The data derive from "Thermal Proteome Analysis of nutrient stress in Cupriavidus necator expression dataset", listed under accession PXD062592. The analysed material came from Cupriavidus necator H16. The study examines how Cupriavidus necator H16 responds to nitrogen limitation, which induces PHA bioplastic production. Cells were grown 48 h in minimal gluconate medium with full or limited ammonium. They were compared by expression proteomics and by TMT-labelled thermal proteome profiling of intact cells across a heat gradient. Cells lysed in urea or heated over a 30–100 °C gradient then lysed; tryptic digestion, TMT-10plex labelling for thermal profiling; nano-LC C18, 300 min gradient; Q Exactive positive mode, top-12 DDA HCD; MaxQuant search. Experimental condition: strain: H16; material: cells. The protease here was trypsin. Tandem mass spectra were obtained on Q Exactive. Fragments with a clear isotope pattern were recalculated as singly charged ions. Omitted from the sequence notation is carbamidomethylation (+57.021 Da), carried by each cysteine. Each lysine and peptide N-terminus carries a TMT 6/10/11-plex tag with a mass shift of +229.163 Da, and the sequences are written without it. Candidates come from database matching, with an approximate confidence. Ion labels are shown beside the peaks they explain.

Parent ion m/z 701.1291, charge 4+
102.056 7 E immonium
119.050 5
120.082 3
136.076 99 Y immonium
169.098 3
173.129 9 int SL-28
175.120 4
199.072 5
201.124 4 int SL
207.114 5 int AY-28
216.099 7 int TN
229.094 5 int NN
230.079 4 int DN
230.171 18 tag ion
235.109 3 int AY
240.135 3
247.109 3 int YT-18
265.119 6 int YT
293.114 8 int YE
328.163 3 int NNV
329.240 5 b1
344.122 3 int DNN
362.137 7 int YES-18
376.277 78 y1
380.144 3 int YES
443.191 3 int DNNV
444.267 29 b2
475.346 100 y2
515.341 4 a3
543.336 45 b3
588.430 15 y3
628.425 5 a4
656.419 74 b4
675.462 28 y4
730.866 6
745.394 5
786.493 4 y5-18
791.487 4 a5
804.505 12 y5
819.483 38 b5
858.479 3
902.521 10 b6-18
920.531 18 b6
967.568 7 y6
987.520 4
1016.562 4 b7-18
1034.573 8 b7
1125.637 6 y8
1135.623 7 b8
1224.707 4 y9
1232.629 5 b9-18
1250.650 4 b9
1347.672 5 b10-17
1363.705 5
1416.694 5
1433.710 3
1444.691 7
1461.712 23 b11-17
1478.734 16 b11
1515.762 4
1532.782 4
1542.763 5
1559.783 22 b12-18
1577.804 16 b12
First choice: VDVIYTNTDNNVVSAYESLVK
Reliability: 99%
Mods: only the fixed ones
Precursor error: -1.0 ppm
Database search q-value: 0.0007
From protein: ABC transporter substrate-binding protein (H16_A1399, Q0KBT6)
Taxon: Cupriavidus necator
Neutral mass: 2800.487 Da
Order not fixed by the main ion series: S14-A15